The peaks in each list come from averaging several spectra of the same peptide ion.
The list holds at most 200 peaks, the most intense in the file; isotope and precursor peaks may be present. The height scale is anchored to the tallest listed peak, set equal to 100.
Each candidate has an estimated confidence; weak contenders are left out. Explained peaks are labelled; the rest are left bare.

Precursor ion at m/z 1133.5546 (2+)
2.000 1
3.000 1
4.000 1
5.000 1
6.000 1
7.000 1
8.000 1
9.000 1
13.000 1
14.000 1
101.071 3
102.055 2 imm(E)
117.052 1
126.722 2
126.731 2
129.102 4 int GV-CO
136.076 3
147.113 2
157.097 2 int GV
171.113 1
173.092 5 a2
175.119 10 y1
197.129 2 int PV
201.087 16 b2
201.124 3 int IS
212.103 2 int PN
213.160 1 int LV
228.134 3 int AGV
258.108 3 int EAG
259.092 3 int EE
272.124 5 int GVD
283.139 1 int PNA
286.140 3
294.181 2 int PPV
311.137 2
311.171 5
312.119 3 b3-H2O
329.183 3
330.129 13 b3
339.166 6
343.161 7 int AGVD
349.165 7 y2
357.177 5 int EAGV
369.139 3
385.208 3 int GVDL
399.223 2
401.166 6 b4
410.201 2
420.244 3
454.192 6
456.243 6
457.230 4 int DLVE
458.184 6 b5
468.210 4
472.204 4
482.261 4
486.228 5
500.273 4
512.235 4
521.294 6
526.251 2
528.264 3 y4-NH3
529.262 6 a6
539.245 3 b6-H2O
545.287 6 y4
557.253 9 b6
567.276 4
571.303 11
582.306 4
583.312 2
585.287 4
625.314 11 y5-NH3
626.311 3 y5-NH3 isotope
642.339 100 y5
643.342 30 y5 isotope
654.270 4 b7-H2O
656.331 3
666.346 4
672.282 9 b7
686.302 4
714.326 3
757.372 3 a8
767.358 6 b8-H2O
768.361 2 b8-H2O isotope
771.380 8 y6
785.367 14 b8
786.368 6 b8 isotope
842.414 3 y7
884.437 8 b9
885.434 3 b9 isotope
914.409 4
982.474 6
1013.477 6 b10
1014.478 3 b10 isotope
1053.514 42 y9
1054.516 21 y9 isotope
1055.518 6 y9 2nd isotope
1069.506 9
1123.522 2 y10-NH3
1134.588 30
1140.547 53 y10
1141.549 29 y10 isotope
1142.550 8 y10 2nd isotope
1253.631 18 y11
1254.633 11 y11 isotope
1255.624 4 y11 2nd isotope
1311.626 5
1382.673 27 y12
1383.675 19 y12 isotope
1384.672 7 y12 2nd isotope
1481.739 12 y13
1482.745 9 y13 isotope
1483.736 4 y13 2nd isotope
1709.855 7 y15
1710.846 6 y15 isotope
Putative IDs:
  AEEAGVDLVEISPNAEPPVC[Propionamide]R: 0.99
Monoisotopic mass: 2265.0947 Da; Matched intensity: 78%; Protein match: Translation initiation factor IF-3 (infC, P0A707); Species: Escherichia coli

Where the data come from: The origin of the sample is Escherichia coli. Acquired with HCD fragmentation.